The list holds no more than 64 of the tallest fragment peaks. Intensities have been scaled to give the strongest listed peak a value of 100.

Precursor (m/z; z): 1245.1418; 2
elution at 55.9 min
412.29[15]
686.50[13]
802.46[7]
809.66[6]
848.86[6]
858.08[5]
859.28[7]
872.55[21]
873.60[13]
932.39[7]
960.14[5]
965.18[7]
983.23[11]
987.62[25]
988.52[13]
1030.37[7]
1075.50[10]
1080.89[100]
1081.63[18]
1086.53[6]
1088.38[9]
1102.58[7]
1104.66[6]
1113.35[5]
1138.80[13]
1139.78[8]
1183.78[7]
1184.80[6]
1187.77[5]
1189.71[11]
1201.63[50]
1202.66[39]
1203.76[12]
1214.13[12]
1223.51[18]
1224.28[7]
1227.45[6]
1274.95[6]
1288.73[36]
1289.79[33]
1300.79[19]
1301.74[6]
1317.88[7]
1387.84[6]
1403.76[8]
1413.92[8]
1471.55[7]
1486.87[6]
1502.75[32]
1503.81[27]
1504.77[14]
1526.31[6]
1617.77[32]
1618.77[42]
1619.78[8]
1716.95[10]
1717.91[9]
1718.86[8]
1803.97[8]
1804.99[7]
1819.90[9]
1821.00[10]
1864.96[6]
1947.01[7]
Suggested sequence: ITDISRPTTTDVSDDVFTIAPPK (0.99)
Modified residues: none
Elemental formula: C109H177N27O39
Precursor mass error: -0.3 ppm
Cleavages seen: 12 of 22
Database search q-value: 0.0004
Precursor neutral mass: 2488.269 Da
Peaks accounted for: [(1080.89, "y20^2"), (1201.63, "b11"), (1202.66, "b11 iso1"), (1288.73, "y12"), (1289.79, "y12 iso1"), (1617.77, "b15"), (1502.75, "b14"), (1503.81, "b14 iso1"), (987.62, "y9"), (872.55, "y8"), (1300.79, "b12"), (412.29, "y4"), (1504.77, "y14"), (686.50, "b6"), (988.52, "y9 iso1"), (873.60, "y8 iso1"), (983.23, "b18^2"), (1189.71, "y11"), (1716.95, "b16"), (1717.91, "b16 iso1"), (1403.76, "y13"), (1803.97, "y17"), (1102.58, "y10"), (1804.99, "y17 iso1"), (1947.01, "b18-18"), (1086.53, "b10"), (1301.74, "b12 iso1"), (1486.87, "y14-18"), (1387.84, "b13")]

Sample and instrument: Experimental condition: run type: fraction series; organism: Methanosaeta and Candidatus Velamenicoccus archaeovorus (enrichment culture); material: cells; medium: methanogenic medium with limonene as carbon source; extract: 10 000 S pellet (10kS cells); fraction: gel slice 01. For digestion, trypsin was used. The instrument was LTQ Orbitrap Velos, and the fragmentation method was CID. Fragment m/z values are accurate only to about 0.5.